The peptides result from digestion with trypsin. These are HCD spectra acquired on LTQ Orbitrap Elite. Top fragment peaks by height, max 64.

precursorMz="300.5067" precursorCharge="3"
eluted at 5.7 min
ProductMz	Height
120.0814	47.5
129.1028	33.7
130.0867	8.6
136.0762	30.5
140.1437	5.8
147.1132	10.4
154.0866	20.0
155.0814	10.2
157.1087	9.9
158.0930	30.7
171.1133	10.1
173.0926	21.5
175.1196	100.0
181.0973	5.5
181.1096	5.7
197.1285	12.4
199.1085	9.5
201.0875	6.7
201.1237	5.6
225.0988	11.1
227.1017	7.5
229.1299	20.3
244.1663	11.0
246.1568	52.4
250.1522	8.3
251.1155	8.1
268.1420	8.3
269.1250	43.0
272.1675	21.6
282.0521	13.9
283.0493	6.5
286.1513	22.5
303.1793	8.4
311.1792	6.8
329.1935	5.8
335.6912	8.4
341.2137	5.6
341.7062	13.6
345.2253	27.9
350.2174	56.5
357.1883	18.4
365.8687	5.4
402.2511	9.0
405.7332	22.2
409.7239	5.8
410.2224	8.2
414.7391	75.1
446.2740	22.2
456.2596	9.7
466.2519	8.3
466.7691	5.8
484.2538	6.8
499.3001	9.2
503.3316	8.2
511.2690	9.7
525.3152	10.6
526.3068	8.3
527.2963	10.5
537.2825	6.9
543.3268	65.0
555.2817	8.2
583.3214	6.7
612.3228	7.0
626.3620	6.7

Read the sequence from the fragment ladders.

Neutral precursor mass: 898.498 Da, from m/z 300.5067 at charge 3+.

y series (read from the C-terminus; start 19.018, water plus a proton):
y1 175.1196: +156.1018 = R
y2 246.1568: +71.0372 = A
y3 345.2253: +99.0685 = V
y4 446.2740: +101.0487 = T
y5 543.3268: +97.0528 = P
Gap from the last y ion to MH+: 356.18 = an unread stretch

In the b series, reading runs from the N-terminus and begins at a proton (1.007):
b2 201.0875: +200.0802 = maybe A + E, or C + P; order not shown
b3 357.1883: +156.1008 = R

Together the steps give [200.0802 Da]RPTVAR, with each open stretch written as its mass.

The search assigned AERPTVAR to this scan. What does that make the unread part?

The gap of 200.0802 is AE, calculated 200.080.
Its calculated mass is 898.498 Da, and the precursor gives 898.498.

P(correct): 99%
Peak identities: 157.1087 y1-H2O, 158.0930 y1-NH3, 171.1133 internal-VA, 173.0926 a2, 175.1196 y1, 181.0973 internal-PT-H2O, 199.1085 internal-PT, 201.0875 b2, 201.1237 internal-TV, 229.1299 y2-NH3, 246.1568 y2, 268.1420 internal-ER-H2O, 272.1675 y5++, 286.1513 internal-ER, 329.1935 a3, 341.2137 y6-H2O++, 341.7062 y6-NH3++, 345.2253 y3, 350.2174 y6++, 357.1883 b3, 405.7332 y7-H2O++, 414.7391 y7++, 446.2740 y4, 484.2538 internal-ERPT, 525.3152 y5-H2O, 537.2825 b5-H2O, 543.3268 y5